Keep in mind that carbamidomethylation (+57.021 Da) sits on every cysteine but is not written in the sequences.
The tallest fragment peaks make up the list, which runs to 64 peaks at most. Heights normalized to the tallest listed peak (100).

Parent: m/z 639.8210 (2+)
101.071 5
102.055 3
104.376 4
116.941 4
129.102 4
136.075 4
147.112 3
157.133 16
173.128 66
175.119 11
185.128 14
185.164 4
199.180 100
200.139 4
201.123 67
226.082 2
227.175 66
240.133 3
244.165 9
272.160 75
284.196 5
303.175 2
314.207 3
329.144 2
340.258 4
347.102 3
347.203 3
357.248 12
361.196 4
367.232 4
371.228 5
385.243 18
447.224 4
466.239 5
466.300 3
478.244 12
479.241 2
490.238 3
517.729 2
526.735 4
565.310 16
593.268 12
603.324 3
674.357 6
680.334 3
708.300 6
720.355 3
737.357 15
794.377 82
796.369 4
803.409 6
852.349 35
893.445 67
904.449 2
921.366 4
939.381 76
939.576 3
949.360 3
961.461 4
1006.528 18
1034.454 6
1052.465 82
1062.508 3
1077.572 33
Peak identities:
175.119,y1+ +R
347.203,y3+ +TA
478.244,y4+ +M
593.268,y5+ +D
708.300,y6+ +D
852.349,y8+ +GS
939.381,y9+ +S
1052.465,y10+ +L
526.735,y10++
227.175,b2+ +LI
340.258,b3+ +L
921.366,y9-H2O+
1034.454,y10-H2O+
517.729,y10-H2O++
466.300,b5-H2O+
199.180,a2+
314.207,ILS internal
371.228,ILSG internal
Assignment: LILSGSDDMTAR
Confidence: 99%
Mods: none
Calculated monoisotopic mass: 1277.6286 Da
Precursor mass error: -0.9 ppm
Matched intensity: 41%
Protein's organism: Marchantia polymorpha
Measured neutral mass: 1277.627 Da
Order taken from the database: G5-S6, T10-A11
Likely interfering peptide: TVAIVGGDVYQR/2 at m/z 639.35, with b2+ 201.123, b3+ 272.160, y2+ 303.175, b4+ 385.243, y3+ 466.239, y4+ 565.310, y5+ 680.334, y6+ 737.357, y7+ 794.377, y8+ 893.445, y9+ 1006.528, y10+ 1077.572

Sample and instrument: Sampled organism(s): Marchantia polymorpha. Peptides were generated by digestion with trypsin. The spectra come from Q Exactive Plus, and fragmentation was by HCD.